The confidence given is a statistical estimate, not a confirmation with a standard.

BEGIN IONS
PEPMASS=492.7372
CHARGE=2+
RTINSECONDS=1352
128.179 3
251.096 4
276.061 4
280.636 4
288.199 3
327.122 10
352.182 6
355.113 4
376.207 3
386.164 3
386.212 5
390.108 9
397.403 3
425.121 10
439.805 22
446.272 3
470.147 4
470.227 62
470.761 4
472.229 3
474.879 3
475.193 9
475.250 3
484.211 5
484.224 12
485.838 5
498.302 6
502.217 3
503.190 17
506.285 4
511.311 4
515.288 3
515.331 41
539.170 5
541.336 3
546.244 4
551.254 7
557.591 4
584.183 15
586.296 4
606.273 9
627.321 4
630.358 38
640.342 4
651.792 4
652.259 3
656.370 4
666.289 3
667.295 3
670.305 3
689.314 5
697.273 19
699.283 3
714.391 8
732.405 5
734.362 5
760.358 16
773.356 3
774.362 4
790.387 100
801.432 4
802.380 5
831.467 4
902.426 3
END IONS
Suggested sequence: (cam)-HC(cam)DNLLR
Match confidence: 75%
Alternatives: H(cam)C(cam)DNLLR (prob. 10%)
Localization is not certain.
Source protein: Acylglycerol kinase, mitochondrial (AGK, Q53H12)
Annotated peaks, assuming the first: 288.199 [y(2)], 327.122 [a(2)], 355.113 [b(2)], 390.108 [internal C(cam)DN], 470.147 [b(3)], 484.224 [parent-NH3++], 498.302 [y(4)-NH3], 503.190 [internal C(cam)DNL], 515.331 [y(4)], 584.183 [b(4)], 630.358 [y(5)], 697.273 [b(5)], 773.356 [y(6)-NH3], 790.387 [y(6)]

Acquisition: organism=Homo sapiens. The sample: strain: FreeStyle 293-F; material: cells; treatment: biotinylated GCGR agonist; dose: 1 µM; time: 10 min. Digest: trypsin.